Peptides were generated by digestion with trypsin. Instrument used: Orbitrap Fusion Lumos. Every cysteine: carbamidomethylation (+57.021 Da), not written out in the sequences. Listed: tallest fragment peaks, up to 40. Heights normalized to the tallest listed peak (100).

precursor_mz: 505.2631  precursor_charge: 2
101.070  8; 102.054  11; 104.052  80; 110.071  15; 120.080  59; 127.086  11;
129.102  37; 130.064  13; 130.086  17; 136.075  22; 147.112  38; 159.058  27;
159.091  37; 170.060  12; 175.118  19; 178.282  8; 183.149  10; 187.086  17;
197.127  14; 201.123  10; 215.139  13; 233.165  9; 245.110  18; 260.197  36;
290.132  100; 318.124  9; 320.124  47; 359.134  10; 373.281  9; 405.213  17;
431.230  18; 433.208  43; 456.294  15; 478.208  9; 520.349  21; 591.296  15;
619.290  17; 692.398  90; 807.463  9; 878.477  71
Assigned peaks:
imm(M): 104.052
imm(F): 120.080
y1-H2O: 129.102
y1-NH3: 130.086
y1: 147.112
imm(W): 159.091
y2: 260.197
a2: 290.132
b2: 318.124
GDF internal: 320.124
WGD internal: 359.134
y3: 373.281
y7-NH3(2+): 431.230
GDFI internal: 433.208
y4: 520.349
y6: 692.398
y7: 878.477
Best candidate: MWGDFIIK (99%)
Formula: C49H72N10O11S | Precursor mass error: +1.4 ppm | Intensity explained: 69% | Measured neutral mass: 1008.512 Da | Order not fixed by the main ion series: G3-D4